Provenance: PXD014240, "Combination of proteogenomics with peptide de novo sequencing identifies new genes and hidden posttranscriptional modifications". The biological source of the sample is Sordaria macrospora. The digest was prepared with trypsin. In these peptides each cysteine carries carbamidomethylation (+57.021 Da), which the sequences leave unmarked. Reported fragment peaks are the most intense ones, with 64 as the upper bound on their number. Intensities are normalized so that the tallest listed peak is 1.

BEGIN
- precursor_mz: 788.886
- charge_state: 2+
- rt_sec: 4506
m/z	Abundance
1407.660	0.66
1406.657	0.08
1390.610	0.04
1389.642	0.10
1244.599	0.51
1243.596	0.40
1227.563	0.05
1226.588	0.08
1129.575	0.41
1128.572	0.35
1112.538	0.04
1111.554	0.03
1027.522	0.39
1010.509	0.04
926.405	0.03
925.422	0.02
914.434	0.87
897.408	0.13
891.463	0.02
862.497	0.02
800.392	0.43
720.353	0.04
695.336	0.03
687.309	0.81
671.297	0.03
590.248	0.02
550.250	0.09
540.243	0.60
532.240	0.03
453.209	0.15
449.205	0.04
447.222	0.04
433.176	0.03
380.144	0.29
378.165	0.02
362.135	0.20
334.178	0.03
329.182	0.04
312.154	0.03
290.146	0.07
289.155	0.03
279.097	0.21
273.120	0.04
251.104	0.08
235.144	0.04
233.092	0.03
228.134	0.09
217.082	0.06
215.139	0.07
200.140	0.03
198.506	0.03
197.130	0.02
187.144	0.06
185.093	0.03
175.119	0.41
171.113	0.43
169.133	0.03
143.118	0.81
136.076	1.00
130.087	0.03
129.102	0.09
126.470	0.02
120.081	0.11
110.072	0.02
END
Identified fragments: 175.12 y1 +R, 290.15 y2 +D, 453.21 y3 +Y, 540.24 y4 +S, 687.31 y5 +F, 800.39 y6 +L, 914.43 y7 +N, 1027.52 y8 +L, 1128.57 y9 +T, 1243.60 y10 +N[+0.9840], 1406.66 y11 +Y, 171.11 b2 +AV, 334.18 b3 +Y, 449.21 b4 +N[+0.9840], 550.25 b5 +T, 273.12 y2-NH3, 897.41 y7-NH3, 1389.64 y11-NH3, 532.24 b5-H2O, 143.12 a2, 187.14 internal-TL-CO, 197.13 internal-TL-H2O, 200.14 internal-LN-CO, 215.14 internal-TL, 217.08 internal-N[+0.9840]T, 228.13 internal-LN, 233.09 internal-SY-H2O, 251.10 internal-SY, 279.10 internal-YN[+0.9840], 329.18 internal-TLN, 362.14 internal-YN[+0.9840]T-H2O, 378.17 internal-VYN[+0.9840], 380.14 internal-YN[+0.9840]T, 120.08 imm. F, 136.08 imm. Y, 1129.58 y9 13C, 1244.60 y10 13C
Suggested sequence: AVYN[+0.9840]TLNLFSYDR
How sure: firm
PTMs: deamidation on N4
Molecular formula: C72H105N17O23
Calculated mass: 1575.7569 Da
Explained intensity: 86%
Protein match: V-type proton ATPase subunit a (SMACR_08441, A0A8S8ZFZ8)
Order taken from the database: A1-V2